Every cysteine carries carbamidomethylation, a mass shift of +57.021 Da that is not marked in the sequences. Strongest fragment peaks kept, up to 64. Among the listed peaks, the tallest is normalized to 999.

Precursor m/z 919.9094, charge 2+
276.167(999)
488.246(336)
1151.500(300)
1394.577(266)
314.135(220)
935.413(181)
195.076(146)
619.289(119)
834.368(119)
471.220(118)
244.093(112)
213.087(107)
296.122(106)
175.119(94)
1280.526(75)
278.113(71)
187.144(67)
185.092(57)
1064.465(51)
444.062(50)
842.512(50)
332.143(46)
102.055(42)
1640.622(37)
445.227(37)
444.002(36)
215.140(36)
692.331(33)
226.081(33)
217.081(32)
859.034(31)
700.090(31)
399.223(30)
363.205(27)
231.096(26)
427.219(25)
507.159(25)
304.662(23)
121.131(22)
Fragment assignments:
y1	175.12
y2	276.17
y4	488.25
y5	619.29
y7	834.37
y8	935.41
y9	1064.47
y10	1151.50
y11	1280.53
y12	1394.58
b2	231.10
b3	332.14
b4	445.23
y4-NH3	471.22
b2-H2O	213.09
b3-H2O	314.14
b4-H2O	427.22
a1	102.06
int(TL-CO)	187.14
int(TL)	215.14
int(ES)	217.08
int(NE-H2O)	226.08
int(NE)	244.09
Possible peptides: {"ETTLNESETNTMPDTR": "secure, 99%"}
PTMs: none | Precursor error: +2.3 ppm | Explained intensity: 82% | Neutral mass: 1837.804 Da | Order not shown by the fragments: E1-T2, N10-T11, P13-D14

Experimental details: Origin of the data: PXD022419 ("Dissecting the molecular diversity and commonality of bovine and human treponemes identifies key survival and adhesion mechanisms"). Experimental condition: material: cell pellet. Enzyme: trypsin. The mass spectrometer used for acquisition was Q Exactive.